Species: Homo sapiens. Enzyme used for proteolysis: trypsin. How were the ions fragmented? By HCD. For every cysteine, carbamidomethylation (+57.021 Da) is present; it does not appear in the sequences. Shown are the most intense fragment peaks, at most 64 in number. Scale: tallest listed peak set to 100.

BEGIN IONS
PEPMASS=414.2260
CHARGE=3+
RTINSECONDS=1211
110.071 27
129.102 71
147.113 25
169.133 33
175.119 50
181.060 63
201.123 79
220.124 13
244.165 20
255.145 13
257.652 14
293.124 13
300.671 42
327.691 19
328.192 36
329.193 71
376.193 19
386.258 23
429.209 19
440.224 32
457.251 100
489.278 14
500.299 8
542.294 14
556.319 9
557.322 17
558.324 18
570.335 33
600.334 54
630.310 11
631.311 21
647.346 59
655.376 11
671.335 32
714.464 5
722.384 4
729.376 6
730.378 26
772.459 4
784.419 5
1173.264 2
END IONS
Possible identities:
1. GKQDLEIQGPR (99%)
Modified residues: none | Calculated mass: 1239.6571 Da | Protein match: Trafficking protein particle complex subunit 8 (TRAPPC8, Q9Y2L5) | Position in protein: 874-884 | Taxon: Homo sapiens | Residues whose order the peaks leave open: G1-D4, G9-P10
Assignments:
175.119: y1
255.145: y2-NH3
329.193: y3
429.209: b4
440.224: y4-NH3
457.251: y4
542.294: b5
570.335: y5
671.335: b6
784.419: b7